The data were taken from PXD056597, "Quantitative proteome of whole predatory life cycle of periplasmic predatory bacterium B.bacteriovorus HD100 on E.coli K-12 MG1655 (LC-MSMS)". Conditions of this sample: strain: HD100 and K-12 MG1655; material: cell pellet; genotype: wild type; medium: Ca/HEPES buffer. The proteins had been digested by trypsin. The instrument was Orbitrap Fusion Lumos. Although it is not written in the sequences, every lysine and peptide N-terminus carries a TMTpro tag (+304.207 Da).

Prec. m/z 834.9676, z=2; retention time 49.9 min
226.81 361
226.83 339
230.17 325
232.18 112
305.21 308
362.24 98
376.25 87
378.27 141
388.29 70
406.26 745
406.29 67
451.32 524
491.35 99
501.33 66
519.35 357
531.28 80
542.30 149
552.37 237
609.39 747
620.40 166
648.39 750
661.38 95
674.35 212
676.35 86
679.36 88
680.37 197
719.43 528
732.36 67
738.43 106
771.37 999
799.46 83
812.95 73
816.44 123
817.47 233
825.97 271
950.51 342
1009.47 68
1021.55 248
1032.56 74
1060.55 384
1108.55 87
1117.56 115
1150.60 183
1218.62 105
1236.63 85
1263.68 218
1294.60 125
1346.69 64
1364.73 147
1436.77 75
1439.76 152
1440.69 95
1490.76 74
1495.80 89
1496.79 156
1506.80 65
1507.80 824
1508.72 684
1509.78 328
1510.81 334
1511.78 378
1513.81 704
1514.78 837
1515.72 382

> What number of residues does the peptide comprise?
It contains 10 residues.

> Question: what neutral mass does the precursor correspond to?
Result 1667.921 Da; calc: (m/z − 1.00728) × 2.

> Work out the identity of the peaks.
m/z 451.32: y1
m/z 552.37: y2
m/z 609.39: y3
m/z 738.43: y4
m/z 950.51: y6
m/z 1021.55: y7
m/z 1150.60: y8
m/z 1263.68: y9
m/z 406.26: b1
m/z 519.35: b2
m/z 648.39: b3
m/z 719.43: b4
m/z 1060.55: b7
m/z 1117.56: b8
m/z 1218.62: b9
m/z 817.47: y5-H2O
m/z 501.33: b2-H2O
m/z 816.44: b5-H2O
m/z 378.27: a1
m/z 491.35: a2
m/z 620.40: a3
m/z 825.97: precursor-H2O++
m/z 305.21: intact tag

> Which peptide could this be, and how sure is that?
TLEADPEGTK
P(correct): 99%
Apparently also in the isolation window: AGEVYNLGGNSER, 2+, precursor 835.43. Ions: b4 661.38, y7 732.36, y9 1009.47, y12 1294.60